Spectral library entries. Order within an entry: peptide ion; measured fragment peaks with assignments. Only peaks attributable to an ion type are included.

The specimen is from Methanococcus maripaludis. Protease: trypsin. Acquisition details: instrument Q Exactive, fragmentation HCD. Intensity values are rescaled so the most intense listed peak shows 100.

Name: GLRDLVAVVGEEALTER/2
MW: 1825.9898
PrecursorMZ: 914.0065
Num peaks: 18
143.119 6 a2
158.093 7 y1-NH3
175.120 54 y1
256.166 34 VVG internal
304.163 8 y2
327.216 17 b3
442.242 100 b4
589.333 12 y5
718.378 7 y6
904.442 7 y8
904.999 8 p-H2O++
1102.580 6 y10
1173.613 11 y11
1272.687 7 y12
1385.769 83 y13
1482.789 15 y14-H2O
1500.799 12 y14
1652.899 7 b16
Confidence: 0.99